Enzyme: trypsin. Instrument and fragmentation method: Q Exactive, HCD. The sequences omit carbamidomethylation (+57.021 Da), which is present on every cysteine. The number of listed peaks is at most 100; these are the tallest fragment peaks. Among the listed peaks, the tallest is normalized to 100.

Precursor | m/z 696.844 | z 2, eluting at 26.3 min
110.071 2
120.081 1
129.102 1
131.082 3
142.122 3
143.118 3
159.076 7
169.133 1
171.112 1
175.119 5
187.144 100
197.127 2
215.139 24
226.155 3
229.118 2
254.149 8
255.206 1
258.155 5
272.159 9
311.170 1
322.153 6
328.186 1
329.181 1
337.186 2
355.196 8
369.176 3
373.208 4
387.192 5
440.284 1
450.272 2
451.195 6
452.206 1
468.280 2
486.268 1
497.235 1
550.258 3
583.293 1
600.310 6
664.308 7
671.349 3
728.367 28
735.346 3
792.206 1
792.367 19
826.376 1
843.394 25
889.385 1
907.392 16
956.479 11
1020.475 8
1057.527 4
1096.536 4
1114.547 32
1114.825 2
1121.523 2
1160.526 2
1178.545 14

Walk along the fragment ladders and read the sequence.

Precursor neutral mass is 1391.673 Da (m/z 696.844, charge state 2+).

Reading from the C-terminal end, the y series starts at water plus a proton (19.018):
y1 175.119: +156.101 = R
y2 322.153: +147.034 = M(+15.99)
y3 451.195: +129.042 = E
y4 550.258: +99.063 = V
y5 664.308: +114.050 = N
y6 735.346: +71.038 = A
y7 792.367: +57.021 = G
y8 907.392: +115.025 = D
y9 1020.475: +113.083 = L/I
y10 1121.523: +101.048 = T
y11 1178.545: +57.022 = G
From the last y ion to the intact peptide (MH+): 214.14 = maybe L/I + T; order not shown

The b ions, taken from the N-terminus, build up from a proton (1.007):
b2 215.139: +214.132 = maybe L/I + T; order not shown
b3 272.159: +57.020 = G
b4 373.208: +101.049 = T

So far the sequence reads {214.132}GTLDGANVEM[+15.9949]R, with masses in place of the unread parts. Mass does not tell L from I, so L stands for either.

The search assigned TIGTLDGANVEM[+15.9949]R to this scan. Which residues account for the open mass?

The gap of 214.132 is TI, calculated 214.132.
Whole peptide: calculated 1391.671 Da, measured 1391.673.

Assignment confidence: very strong
Ions assigned:
187.144: a2
1114.547: y11-CH4SO
728.367: y7-CH4SO
843.394: y8-CH4SO
215.139: b2
792.367: y7
907.392: y8
1178.545: y11
956.479: y9-CH4SO
272.159: b3
355.196: b4-H2O
254.149: b3-H2O
1020.475: y9
664.308: y5
159.076: internal GT
322.153: y2
451.195: y3
600.310: y5-CH4SO
175.119: y1
258.155: y2-CH4SO
1057.527: y10-CH4SO
373.208: b4
671.349: y6-CH4SO
550.258: y4
131.082: internal GT-CO
143.118: internal IG-CO
735.346: y6
229.118: internal LD
1160.526: y11-H2O
468.280: b5-H2O
197.127: b2-H2O
1121.523: y10
889.385: y8-H2O
486.268: y4-CH4SO
171.112: internal IG